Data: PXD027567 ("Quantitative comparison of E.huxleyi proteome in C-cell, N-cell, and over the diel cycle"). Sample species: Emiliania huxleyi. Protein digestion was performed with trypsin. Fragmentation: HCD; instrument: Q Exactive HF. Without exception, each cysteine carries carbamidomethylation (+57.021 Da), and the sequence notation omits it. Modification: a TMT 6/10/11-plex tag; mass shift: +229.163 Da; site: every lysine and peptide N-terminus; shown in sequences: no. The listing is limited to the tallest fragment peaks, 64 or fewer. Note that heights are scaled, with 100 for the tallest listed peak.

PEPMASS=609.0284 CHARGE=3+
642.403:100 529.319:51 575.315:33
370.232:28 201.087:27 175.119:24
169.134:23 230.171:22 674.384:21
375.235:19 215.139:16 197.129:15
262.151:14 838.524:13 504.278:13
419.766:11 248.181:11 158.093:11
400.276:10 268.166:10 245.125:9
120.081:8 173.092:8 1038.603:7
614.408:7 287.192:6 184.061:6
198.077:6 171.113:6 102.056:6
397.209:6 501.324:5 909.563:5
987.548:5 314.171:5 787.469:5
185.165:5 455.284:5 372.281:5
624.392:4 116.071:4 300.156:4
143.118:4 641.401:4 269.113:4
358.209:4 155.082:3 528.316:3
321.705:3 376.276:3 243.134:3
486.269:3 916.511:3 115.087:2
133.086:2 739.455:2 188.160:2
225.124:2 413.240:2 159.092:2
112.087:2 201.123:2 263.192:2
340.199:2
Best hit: GIELPVAELVAELSR, near certain
Modified residues: only the fixed ones | Molecular formula: C79[13C]4H142N19[15N]O25 | Calculated monoisotopic mass: 1824.0560 Da | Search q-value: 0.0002 | Order not fixed by the main ion series: none
Ion assignments:
642.403:100[b4] 529.319:51[b3] 575.315:33[y5]
370.232:28[?] 201.087:27[internal AE] 175.119:24[y1]
169.134:23[internal PV-CO] 230.171:22[cleaved tag] 674.384:21[y6]
375.235:19[y3] 215.139:16[internal IE-CO] 197.129:15[internal PV]
262.151:14[y2] 838.524:13[b6] 504.278:13[y4]
419.766:11[?] 248.181:11[?] 158.093:11[y1-NH3]
400.276:10[b2] 268.166:10[internal PVA] 245.125:9[y2-NH3]
120.081:8[?] 173.092:8[internal AE-CO] 1038.603:7[b8]
614.408:7[a4] 287.192:6[b1] 184.061:6[?]
198.077:6[?] 171.113:6[internal VA] 102.056:6[imm. E]
397.209:6[internal PVAE] 501.324:5[a3] 909.563:5[b7]
987.548:5[y9] 314.171:5[internal AEL] 787.469:5[y7]
185.165:5[?] 455.284:5[?] 372.281:5[a2]
624.392:4[b4-H2O] 116.071:4[?] 300.156:4[internal VAE]
143.118:4[internal VA-CO] 641.401:4[?] 269.113:4[?]
358.209:4[y3-NH3] 155.082:3[?] 528.316:3[?]
321.705:3[?] 376.276:3[?] 243.134:3[internal IE]
486.269:3[y4-H2O] 916.511:3[y8] 115.087:2[?]
133.086:2[?] 739.455:2[b5] 188.160:2[?]
225.124:2[internal IE-H2O] 413.240:2[internal VAEL] 159.092:2[?]
112.087:2[imm. R-NH3] 201.123:2[internal LS] 263.192:2[?]
340.199:2[?]